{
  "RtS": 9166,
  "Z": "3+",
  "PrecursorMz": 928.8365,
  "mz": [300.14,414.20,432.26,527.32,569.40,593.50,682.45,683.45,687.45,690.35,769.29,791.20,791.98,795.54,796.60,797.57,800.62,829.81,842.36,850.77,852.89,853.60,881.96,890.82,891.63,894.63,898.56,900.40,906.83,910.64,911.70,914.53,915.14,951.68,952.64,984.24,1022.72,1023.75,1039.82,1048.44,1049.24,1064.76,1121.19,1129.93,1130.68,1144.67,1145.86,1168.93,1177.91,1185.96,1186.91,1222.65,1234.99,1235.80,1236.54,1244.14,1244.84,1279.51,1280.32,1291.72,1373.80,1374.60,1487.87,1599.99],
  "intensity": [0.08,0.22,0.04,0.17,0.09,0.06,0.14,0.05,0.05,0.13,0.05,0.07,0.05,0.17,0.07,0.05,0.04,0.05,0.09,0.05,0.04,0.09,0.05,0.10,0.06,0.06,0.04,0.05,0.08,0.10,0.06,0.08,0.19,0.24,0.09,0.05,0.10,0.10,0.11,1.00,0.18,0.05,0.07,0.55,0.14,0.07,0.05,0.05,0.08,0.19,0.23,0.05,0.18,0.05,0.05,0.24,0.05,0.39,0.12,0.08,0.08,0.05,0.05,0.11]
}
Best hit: (carb)-AIADLYPSLDRDLLYAGVILHDLGK
Probability: 85%
Other contenders: anything else (15%)
Modifications: carbamylation on the N-terminus; Molecular formula: C127H202N32O38; Precursor mass error: +0.7 ppm; Backbone bonds with an ion: 15 of 24; From protein: 3'-5' exoribonuclease YhaM (yhaM, O07521); Position in protein: 173-197; Order not fixed by the main ion series: A1-I2, P7-D10, R11-D12, D22-K25
Annotation: {"432.26": "y4", "569.40": "y5", "682.45": "y6", "795.54": "y7", "894.63": "y8", "951.68": "y9", "1022.72": "y10", "593.50": "y11++", "842.36": "y15++", "1048.44": "y19++", "1129.93": "y20++", "1244.14": "y22++", "1279.51": "y23++", "853.60": "y23+++", "414.20": "b4", "527.32": "b5", "690.35": "b6", "1373.80": "b12", "687.45": "b12++", "1599.99": "b14", "800.62": "b14++", "881.96": "b15++", "890.82": "y16-H2O++ or y24+++", "1185.96": "y11 or y21++", "1234.99": "b22++ or y22-H2O++", "683.45": "y6 13C", "796.60": "y7 13C", "952.64": "y9 13C", "1374.60": "b12 13C"}

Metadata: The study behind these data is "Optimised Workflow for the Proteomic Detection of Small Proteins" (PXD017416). The sample was taken from Bacillus subtilis subsp. subtilis str. 168. Sample details: strain: 168 trp+; material: cells; extract: Lys-C digest; method: LTQ Orbitrap Elite, CID. Precursor fragmentation: CID. Low-resolution MS/MS; allow 0.5 m/z on fragment masses.